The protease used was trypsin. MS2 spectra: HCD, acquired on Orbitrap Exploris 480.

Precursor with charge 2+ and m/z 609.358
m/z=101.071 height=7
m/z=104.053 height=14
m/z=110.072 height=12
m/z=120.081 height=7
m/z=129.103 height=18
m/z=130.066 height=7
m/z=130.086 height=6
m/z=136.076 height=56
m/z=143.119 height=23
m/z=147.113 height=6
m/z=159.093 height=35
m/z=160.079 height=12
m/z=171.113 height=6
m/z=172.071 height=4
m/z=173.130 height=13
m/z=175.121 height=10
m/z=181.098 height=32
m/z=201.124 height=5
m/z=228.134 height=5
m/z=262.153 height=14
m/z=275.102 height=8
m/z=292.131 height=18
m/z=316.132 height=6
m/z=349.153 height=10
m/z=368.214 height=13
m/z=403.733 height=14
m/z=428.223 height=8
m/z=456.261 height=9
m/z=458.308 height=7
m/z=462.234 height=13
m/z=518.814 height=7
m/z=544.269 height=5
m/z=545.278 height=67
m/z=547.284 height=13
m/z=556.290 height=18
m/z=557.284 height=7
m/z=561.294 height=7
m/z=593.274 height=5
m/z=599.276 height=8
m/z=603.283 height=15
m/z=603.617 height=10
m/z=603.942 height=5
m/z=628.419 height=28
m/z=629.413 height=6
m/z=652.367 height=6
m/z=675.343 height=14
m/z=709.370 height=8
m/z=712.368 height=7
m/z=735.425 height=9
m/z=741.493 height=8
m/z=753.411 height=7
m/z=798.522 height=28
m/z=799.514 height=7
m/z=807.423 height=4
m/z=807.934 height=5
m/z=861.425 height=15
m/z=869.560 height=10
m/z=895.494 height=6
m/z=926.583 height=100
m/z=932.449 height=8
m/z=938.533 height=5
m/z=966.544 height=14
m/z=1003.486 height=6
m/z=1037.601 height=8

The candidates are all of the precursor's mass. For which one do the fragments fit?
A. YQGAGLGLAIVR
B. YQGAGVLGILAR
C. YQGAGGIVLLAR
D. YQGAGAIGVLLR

A, that is, YQGAGLGLAIVR. b and y ions matched: 9 for A, 7 for B, 7 for C and 7 for D.

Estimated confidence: confident
Interpreted peaks: 101.07: immonium Q; 136.08: immonium Y; 175.12: y1; 228.13: internal GLG; 275.10: b2-NH3; 292.13: b2; 349.15: b3; 458.31: y4; 628.42: y6; 741.49: y7; 798.52: y8; 869.56: y9; 926.58: y10